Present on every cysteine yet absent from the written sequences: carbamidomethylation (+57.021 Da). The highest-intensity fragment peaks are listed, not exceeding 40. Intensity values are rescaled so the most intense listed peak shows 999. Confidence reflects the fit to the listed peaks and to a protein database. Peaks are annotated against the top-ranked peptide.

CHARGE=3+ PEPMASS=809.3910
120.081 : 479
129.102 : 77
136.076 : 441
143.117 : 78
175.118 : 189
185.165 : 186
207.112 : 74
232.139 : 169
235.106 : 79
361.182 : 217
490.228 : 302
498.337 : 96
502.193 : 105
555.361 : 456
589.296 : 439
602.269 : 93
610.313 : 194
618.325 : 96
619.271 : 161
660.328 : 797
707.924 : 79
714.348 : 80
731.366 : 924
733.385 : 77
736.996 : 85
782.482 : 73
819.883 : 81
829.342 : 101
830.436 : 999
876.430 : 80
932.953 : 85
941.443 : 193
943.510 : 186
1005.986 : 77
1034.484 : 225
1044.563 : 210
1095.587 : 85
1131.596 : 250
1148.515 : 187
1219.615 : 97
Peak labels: 175.118 (y_1 +R), 232.139 (y_2 +G), 361.182 (y_3 +E), 490.228 (y_4 +E), 589.296 (y_5 +V), 660.328 (y_6 +A), 731.366 (y_7 +A), 830.436 (y_8 +V), 943.510 (y_9 +I), 1044.563 (y_10 +T), 1131.596 (y_11 +S), 619.271 (b_6), 502.193 (b_5-H2O), 714.348 (b_7-H2O), 207.112 (internal FS-CO), 235.106 (internal FS), 120.081 (imm F)
Best candidate: TASEMVLADDNFSTIVAAVEEGR at M+1
Conf.: 90%
Elemental formula: C102H165N27O39S
Monoisotopic mass: 2424.1479 Da
Explained intensity: 64%
Cleavages seen: 12 of 22
Precursor neutral mass: 2425.151 Da (M+1 peak)
Residues the ladder does not order: T1-V6, L7-F12

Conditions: Origin (species): Homo sapiens. The digestion used trypsin. Ion dissociation was performed by HCD.